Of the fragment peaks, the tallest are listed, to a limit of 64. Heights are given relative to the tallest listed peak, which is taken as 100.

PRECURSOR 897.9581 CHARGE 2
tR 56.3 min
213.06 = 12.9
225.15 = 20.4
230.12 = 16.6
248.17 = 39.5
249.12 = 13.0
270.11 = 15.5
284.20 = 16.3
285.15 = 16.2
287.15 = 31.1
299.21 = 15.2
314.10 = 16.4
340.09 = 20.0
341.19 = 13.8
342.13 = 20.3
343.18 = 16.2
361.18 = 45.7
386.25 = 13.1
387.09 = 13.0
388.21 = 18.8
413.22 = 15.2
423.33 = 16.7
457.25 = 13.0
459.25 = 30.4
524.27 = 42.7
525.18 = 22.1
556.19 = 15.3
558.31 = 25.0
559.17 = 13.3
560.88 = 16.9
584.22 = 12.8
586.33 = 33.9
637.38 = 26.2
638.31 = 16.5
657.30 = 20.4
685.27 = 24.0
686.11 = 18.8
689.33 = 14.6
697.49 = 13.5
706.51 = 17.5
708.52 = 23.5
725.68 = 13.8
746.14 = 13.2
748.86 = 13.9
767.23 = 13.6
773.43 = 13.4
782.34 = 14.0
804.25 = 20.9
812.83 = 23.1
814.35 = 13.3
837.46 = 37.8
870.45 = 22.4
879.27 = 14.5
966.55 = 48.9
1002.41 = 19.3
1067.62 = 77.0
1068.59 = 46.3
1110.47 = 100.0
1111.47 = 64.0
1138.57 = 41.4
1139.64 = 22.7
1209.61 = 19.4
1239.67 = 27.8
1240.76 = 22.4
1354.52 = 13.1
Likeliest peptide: AVVGGGDTATEEALYLTK (prob. 99%)
Molecular formula: C78H127N19O29
Calculated monoisotopic mass: 1793.9047 Da
Precursor mass error: -1.7 ppm
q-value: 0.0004
Peptide ends: one end was not made by the enzyme
Order taken from the database: A1-V2, G6-D7, T17-K18
Marked peaks:
y9	1067.62
y8	966.55
y9 M+1	1068.59
y3	361.18
y4	524.27
y10	1138.57
y2	248.17
y7	837.46
y11	1239.67
y5	637.38
y6	708.52
y16 2+	812.83
y10 M+1	1139.64
y11 M+1	1240.76
b8	657.30
y13 2+	706.51
b6-H2O	423.33
y2-H2O	230.12
b3	270.11
b7	556.19
a6	413.22
a4	299.21

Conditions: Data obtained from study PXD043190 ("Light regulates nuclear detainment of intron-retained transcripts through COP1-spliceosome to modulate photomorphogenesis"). Sample organism: Arabidopsis thaliana. Conditions of this sample: genotype: DCS6 overexpression (YFP tag); treatment: immunoprecipitation bait DCS6 (YFP tag). Protease: trypsin. Mass spectrometer: Orbitrap Fusion. Fragmentation method: HCD. The fragment scans are low resolution (about ±0.5 m/z).